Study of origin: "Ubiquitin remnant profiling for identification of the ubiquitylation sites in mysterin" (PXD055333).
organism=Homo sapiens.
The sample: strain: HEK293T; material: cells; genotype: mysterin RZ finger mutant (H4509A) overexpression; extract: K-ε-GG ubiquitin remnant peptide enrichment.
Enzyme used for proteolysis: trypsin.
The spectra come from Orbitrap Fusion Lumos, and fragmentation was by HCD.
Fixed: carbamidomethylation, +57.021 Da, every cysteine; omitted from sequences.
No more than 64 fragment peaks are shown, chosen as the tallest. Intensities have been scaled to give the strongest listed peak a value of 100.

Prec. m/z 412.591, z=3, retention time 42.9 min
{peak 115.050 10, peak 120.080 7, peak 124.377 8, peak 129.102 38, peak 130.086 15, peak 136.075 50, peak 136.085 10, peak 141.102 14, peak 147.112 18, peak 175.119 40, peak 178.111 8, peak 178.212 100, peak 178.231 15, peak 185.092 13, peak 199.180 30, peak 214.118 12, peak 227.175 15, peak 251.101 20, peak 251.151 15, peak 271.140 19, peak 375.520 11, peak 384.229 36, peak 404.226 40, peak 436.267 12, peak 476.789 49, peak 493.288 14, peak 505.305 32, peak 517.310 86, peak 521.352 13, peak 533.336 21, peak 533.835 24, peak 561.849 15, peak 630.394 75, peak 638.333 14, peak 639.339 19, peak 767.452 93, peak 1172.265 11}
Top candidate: ILK(gg)HILTQR - 0.99
Chemical formula: C55H98N18O14
Intensity explained: 48%
Bonds covered: 7 of 8
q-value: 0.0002
Observed mass: 1234.751 Da
Fragment ions: y1 = 175.12, a2 = 199.18, b2 = 227.18, int. HI = 251.15, y6++ = 384.23, y3 = 404.23, int. LK(gg)H = 493.29, y7++ = 505.31, y4 = 517.31, y8++ = 561.85, y5 = 630.39, y6 = 767.45